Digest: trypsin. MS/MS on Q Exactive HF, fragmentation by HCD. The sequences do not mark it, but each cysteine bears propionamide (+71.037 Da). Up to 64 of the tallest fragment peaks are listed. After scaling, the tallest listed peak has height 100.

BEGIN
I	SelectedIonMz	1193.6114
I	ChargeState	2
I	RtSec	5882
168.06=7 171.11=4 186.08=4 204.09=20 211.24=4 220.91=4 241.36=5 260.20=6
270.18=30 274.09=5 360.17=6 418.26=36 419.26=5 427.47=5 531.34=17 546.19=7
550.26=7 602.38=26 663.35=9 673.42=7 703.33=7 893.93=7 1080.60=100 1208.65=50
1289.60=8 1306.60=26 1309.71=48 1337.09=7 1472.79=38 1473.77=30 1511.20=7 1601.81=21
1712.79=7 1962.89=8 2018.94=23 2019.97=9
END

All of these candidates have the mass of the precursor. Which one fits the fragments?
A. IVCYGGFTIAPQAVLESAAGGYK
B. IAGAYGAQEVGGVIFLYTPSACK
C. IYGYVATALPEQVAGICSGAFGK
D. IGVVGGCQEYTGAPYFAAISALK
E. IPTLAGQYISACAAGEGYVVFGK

It is D, IGVVGGCQEYTGAPYFAAISALK. Matched fragment ions of the b and y series: 1 for A, 0 for B, 0 for C, 12 for D and 0 for E.

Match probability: 99%
Annotated peaks: 1080.60 [y10] | 1208.65 [y12] | 1309.71 [y13] | 418.26 [y4] | 270.18 [b3] | 602.38 [y6] | 1306.60 [b13] | 1601.81 [y15] | 531.34 [y5] | 663.35 [internal-PYFAAI] | 550.26 [internal-PYFAA] | 673.42 [y7] | 260.20 [y2] | 171.11 [b2]